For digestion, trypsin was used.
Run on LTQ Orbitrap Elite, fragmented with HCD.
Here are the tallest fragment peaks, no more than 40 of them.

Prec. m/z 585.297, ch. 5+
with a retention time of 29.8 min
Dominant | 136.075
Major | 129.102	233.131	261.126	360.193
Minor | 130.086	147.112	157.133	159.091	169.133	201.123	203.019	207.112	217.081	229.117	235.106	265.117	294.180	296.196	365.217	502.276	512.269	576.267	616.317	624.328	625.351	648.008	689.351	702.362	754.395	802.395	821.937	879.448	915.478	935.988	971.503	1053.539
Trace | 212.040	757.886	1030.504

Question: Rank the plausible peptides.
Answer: M[Oxidation]LVTDLEYALDKKVEQDLWNHAFK
Confidence in the match: 99%
Also possible: nothing close

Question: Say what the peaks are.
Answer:
  147.112 y(1)
  294.180 y(2)
  365.217 y(3)
  502.276 y(4)
  616.317 y(5)
  802.395 y(6)
  915.478 y(7)
  1030.504 y(8)
  757.886 y(12)(2+)
  821.937 y(13)(2+)
  879.448 y(14)(2+)
  935.988 y(15)(2+)
  624.328 y(15)(3+)
  971.503 y(16)(2+)
  648.008 y(16)(3+)
  702.362 y(17)(3+)
  261.126 b(2)
  360.193 b(3)
  576.267 b(5)
  689.351 b(6)
  129.102 y(1)-18
  130.086 y(1)-17
  296.196 b(3)-64
  512.269 b(5)-64
  625.351 b(6)-64
  754.395 b(7)-64
  233.131 a(2)
  201.123 int(VT)
  207.112 int(YA-28)
  217.081 int(TD)
  229.117 int(DL)
  235.106 int(YA)
  136.075 Y immonium
  159.091 W immonium

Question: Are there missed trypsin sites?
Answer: Missed cleavage count: 2; located after K12 and K13.

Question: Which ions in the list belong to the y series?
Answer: y1, y2, y3, y4, y5, y6, y7, y8, y12, y13, y14, y15, y16 and y17.